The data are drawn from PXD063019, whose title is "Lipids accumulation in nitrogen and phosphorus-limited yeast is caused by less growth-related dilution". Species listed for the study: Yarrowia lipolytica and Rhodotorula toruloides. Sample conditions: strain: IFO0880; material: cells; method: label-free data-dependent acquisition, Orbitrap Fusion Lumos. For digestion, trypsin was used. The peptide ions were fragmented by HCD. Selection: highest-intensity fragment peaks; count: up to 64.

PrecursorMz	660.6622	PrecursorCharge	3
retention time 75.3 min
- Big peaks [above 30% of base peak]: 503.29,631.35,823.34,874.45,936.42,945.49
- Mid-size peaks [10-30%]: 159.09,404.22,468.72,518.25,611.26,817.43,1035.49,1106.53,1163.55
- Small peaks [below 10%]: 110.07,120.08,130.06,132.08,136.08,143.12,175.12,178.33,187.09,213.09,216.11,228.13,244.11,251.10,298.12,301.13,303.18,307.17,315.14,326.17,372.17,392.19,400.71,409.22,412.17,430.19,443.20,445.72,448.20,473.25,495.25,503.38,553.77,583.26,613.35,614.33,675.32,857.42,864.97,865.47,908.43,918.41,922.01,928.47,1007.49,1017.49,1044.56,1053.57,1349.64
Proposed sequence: HYFYPDLVAGWQVTQR, 0.99
Modifications: none
Molecular formula: C94H130N24O24
Theoretical neutral mass: 1978.9690 Da
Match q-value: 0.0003
Measured neutral mass: 1978.965 Da
Residues the ladder does not order: H1-Y2, P5-D6
Annotation:
175.12  y1
303.18  y2
404.22  y3
503.29  y4
631.35  y5
817.43  y6
409.22  y6 2+
874.45  y7
945.49  y8
473.25  y8 2+
1044.56  y9
301.13  b2
448.20  b3
611.26  b4
823.34  b6
412.17  b6 2+
936.42  b7
468.72  b7 2+
1035.49  b8
518.25  b8 2+
1106.53  b9
553.77  b9 2+
1163.55  b10
1349.64  b11
675.32  b11 2+
613.35  y5-H2O
614.33  y5-NH3
307.17  y5-H2O 2+
400.71  y6-NH3 2+
857.42  y7-NH3
928.47  y8-NH3
430.19  b3-H2O
918.41  b7-H2O
1017.49  b8-H2O
583.26  a4
908.43  a7
1007.49  a8
213.09  int(PD)
216.11  int(GW-CO)
228.13  int(QV)
244.11  int(GW)
315.14  int(WQ)
326.17  int(PDL)
372.17  int(GWQ)
443.20  int(AGWQ)
110.07  immonium H
120.08  immonium F
136.08  immonium Y
159.09  immonium W